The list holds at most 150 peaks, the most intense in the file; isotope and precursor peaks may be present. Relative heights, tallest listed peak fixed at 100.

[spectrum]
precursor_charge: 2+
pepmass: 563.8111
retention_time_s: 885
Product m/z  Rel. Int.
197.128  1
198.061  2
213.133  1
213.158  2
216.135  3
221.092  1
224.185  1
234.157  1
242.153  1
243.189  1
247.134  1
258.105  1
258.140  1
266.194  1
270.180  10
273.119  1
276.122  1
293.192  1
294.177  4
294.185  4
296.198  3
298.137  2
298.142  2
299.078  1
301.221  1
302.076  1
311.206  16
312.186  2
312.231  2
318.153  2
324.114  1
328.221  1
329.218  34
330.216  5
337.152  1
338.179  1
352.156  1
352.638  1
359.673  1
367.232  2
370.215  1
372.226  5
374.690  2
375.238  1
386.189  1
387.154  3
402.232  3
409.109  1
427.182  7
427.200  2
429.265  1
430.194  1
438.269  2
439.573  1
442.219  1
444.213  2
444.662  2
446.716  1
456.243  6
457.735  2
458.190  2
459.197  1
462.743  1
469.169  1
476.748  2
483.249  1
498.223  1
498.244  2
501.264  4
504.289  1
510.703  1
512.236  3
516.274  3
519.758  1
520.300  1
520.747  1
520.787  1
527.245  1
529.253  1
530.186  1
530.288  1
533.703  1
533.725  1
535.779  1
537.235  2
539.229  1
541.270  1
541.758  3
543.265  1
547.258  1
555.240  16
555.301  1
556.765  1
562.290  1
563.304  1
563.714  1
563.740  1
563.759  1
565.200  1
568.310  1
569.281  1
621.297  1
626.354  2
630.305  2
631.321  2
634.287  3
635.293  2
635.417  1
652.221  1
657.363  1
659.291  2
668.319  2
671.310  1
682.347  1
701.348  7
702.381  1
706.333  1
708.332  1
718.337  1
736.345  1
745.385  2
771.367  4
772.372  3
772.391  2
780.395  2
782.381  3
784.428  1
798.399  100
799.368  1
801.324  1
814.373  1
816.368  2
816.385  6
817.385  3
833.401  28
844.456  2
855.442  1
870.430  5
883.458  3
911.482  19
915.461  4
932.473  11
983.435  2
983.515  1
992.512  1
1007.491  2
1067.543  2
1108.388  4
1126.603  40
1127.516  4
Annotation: 372.23 = y3 +QPK; 501.26 = y4 +E; 630.31 = y5 +E; 701.35 = y6 +A; 798.40 = y7 +P; 911.48 = y8 +L; 456.24 = y8++; 520.30 = y9++ +K; 216.14 = b2 +SK; 329.22 = b3 +L; 626.35 = b6 +PAE; 883.46 = b8 +EQ; 483.25 = y4-H2O; 780.40 = y7-H2O; 311.21 = b3-H2O; 312.19 = b3-NH3; 301.22 = a3; 555.30 = prec-NH3++; 298.14 = int. PAE; 387.15 = int. EEQ; 427.18 = int. PAEE; 458.19 = int. AEEQ; 555.24 = int. PAEEQ; 459.20 = int. AEEQ isotope
Candidate peptides:
1. SKLPAEEQPK - confident
Modified residues: none | Elemental formula: C49H83N13O17 | Bonds covered: 8 of 9 | Order taken from the database: P9-K10

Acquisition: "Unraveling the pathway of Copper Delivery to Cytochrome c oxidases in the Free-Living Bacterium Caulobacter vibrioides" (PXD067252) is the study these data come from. organism=Caulobacter vibrioides NA1000. Conditions of this sample: strain: NA1000; material: whole cells. The digest was prepared with trypsin. Tandem mass spectra were obtained on timsTOF Pro.